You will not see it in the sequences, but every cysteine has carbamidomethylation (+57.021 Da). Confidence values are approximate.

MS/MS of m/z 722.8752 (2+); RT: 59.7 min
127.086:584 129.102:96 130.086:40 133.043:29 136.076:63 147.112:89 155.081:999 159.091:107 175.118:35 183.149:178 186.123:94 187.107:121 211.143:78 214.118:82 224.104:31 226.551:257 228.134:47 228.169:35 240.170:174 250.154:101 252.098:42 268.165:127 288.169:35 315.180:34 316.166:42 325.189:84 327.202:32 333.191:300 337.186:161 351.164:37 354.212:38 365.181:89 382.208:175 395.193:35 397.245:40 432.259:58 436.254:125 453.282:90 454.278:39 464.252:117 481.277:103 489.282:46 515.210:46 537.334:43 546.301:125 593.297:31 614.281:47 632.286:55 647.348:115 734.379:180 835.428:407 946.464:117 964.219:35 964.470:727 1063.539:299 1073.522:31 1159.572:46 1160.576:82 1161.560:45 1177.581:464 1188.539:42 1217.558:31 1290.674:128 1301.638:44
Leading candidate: GPINVETSTGGVWK - 0.99
Mods: none
Theoretical neutral mass: 1443.7358 Da
Bond coverage: 12 of 13
Protein: TIGR00266 family protein (CBS1_04725, A0ABX5QRW5)
Species: Fervidobacterium changbaicum
Precursor neutral mass: 1443.736 Da
Stretches of unproven order: G1-P2
Annotated peaks: {"b2": 155.08, "y9": 964.47, "a2": 127.09, "y11": 1177.58, "y8": 835.43, "y2": 333.19, "y10": 1063.54, "y7": 734.38, "int PI-CO": 183.15, "b4": 382.21, "a3": 240.17, "y12": 1290.67, "b3": 268.17, "y5": 546.30, "b5-NH3": 464.25, "y9-H2O": 946.46, "y6": 647.35, "immonium W": 159.09, "b5": 481.28, "b3-H2O": 250.15, "y1-H2O": 129.10, "int NV-CO": 186.12, "a5": 453.28, "b4-NH3": 365.18, "y1": 147.11, "int PIN": 325.19, "int NV": 214.12, "int PI": 211.14, "y3": 432.26, "int IN": 228.13, "y11-H2O": 1159.57, "y4": 489.28, "y2-NH3": 316.17, "y1-NH3": 130.09, "a4": 354.21, "y2-H2O": 315.18, "int INV": 327.20, "b6-NH3": 593.30}

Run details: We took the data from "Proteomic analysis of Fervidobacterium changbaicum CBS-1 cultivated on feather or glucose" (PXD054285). Organism of origin: Fervidobacterium changbaicum. Conditions of this sample: strain: CBS-1; genome: CP026721. Protease used: trypsin. Which instrument? Orbitrap Exploris 480.